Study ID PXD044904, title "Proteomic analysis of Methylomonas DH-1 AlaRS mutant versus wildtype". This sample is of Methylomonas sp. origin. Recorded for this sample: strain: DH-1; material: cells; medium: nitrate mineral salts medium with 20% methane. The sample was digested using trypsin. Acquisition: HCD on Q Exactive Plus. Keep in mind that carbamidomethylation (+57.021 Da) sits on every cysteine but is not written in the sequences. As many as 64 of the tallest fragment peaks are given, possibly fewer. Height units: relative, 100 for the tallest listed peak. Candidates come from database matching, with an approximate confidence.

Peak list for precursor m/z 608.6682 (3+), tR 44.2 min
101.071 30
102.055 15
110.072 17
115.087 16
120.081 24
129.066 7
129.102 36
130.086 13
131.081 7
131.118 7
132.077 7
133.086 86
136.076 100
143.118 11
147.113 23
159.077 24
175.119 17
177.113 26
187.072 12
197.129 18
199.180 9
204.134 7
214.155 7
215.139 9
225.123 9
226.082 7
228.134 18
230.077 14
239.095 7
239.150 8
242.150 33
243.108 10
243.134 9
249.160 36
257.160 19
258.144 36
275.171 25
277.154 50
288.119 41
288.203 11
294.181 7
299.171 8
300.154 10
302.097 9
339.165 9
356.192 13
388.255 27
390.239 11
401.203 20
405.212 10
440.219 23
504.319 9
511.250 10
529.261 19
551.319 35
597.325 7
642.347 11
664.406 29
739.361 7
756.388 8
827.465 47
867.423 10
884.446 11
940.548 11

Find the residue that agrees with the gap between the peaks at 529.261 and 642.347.
The separation is 113.086, consistent with leucine or isoleucine (L/I) at residue mass 113.084.

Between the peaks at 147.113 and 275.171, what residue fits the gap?
Gap of 128.058 observed, consistent with residue mass 128.059 for glutamine (Q).

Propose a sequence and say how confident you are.
TGELQLNQLYLYLQK
Match confidence: confident, 99%

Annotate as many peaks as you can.
101.071 [imm Q] | 102.055 [imm E] | 129.102 [y1-H2O] | 130.086 [y1-NH3] | 131.081 [a2] | 136.076 [imm Y] | 147.113 [y1] | 159.077 [b2] | 187.072 [internal GE] | 214.155 [internal LQ-CO] | 215.139 [internal EL-CO] | 225.123 [internal EL-H2O] | 228.134 [internal LN] | 242.150 [internal LQ] | 243.108 [internal NQ] | 243.134 [internal EL] | 249.160 [internal LY-CO] | 257.160 [y2-H2O] | 258.144 [y2-NH3] | 275.171 [y2] | 277.154 [internal LY] | 288.119 [b3] | 300.154 [internal GEL] | 356.192 [internal QLN] | 388.255 [y3] | 390.239 [internal LYL] | 401.203 [b4] | 405.212 [internal QLY] | 440.219 [internal YLY] | 511.250 [b5-H2O] | 529.261 [b5] | 551.319 [y4] | 642.347 [b6] | 664.406 [y5] | 739.361 [b7-NH3] | 756.388 [b7] | 827.465 [y6] | 867.423 [b8-NH3] | 884.446 [b8] | 940.548 [y7]

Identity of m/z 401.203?
m/z 401.203 is labelled b4, which refers to the first 4 residues (TGEL), charge 1+.

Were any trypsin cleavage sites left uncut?
Missed sites: 0.

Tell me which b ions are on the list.
b2, b3, b4, b5, b6, b7 and b8.